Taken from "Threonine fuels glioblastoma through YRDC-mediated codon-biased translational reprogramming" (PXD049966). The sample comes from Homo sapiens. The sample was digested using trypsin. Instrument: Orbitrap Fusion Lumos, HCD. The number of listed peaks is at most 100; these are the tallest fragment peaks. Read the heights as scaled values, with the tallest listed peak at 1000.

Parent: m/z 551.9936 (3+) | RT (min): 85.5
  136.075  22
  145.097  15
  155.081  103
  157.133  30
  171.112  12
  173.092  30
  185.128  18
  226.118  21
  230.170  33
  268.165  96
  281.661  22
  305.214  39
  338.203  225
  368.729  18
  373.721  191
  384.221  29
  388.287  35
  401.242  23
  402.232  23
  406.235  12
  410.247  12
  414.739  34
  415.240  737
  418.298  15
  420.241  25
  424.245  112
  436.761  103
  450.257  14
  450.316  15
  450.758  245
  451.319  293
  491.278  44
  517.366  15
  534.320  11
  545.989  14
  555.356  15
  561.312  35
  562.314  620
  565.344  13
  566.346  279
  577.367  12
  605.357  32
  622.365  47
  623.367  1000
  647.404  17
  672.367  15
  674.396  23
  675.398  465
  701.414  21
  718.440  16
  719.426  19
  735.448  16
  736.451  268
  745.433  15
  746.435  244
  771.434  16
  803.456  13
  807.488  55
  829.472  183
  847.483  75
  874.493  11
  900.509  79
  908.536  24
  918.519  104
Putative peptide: [+304.2071]-DAALATALGDK[+304.2071]
Estimated probability: 99%
Mods: a TMTpro tag on the N-terminus and a TMTpro tag on K11; Error: -0.3 ppm; Backbone bonds with an ion: 10 of 10; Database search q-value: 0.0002; Protein match: Lamin-B1 (LMNB1, P20700); Neutral mass: 1652.959 Da; Residues whose order the peaks leave open: none
Fragment assignments: 145.097 internal-AT-CO; 155.081 internal-AT-H2O; 157.133 internal-AL-CO; 171.112 internal-LG; 173.092 internal-AT; 185.128 internal-AL; 305.214 whole tag; 368.729 y_4++; 420.241 b_1; 451.319 y_1; 491.278 b_2; 534.320 a_3; 545.989 precursor-H2O+++; 562.314 b_3; 566.346 y_2; 605.357 y_3-H2O; 623.367 y_3; 647.404 a_4; 675.398 b_4; 718.440 y_4-H2O; 719.426 y_4-NH3; 736.451 y_4; 746.435 b_5; 807.488 y_5; 829.472 b_6-H2O; 847.483 b_6; 900.509 b_7-H2O; 908.536 y_6; 918.519 b_7